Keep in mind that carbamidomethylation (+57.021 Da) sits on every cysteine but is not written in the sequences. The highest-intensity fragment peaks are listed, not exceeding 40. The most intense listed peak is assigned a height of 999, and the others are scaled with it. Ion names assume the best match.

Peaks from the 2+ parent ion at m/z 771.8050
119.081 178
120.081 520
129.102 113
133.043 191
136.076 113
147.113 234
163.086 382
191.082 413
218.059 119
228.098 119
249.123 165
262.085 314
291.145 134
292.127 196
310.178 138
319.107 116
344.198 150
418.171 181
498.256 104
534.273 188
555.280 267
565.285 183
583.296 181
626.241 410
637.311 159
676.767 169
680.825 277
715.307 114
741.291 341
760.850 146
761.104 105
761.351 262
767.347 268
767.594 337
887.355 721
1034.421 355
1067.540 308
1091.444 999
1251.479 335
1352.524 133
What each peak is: 120.081 (imm. F), 129.102 (y1-H2O), 133.043 (imm. C(cam)), 136.076 (imm. Y), 147.113 (y1), 163.086 (a1), 191.082 (b1), 218.059 (int(CG)), 262.085 (int(TC)), 292.127 (b2), 310.178 (y2), 319.107 (int(TCG)), 498.256 (y4), 555.280 (y5), 626.241 (y11 2+), 676.767 (y12 2+), 715.307 (y6), 887.355 (y8), 1034.421 (y9), 1091.444 (y10), 1251.479 (y11), 1352.524 (y12)
Sequences that fit:
#1 (carb)-FTCGFDGCGSTYK - 0.99
Modified residues: carbamylation on the N-terminus | Monoisotopic mass: 1541.5915 Da | Mass error: +2.5 ppm | Backbone bonds with an ion: 10 of 12 | Neutral mass: 1541.595 Da

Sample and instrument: The sample comes from Homo sapiens. Sample details: strain: U2OS; treatment: untreated; time: 0 h; extract: His10-SUMO-2 conjugate purification (denaturing). Enzyme: trypsin. Fragmentation was done with HCD.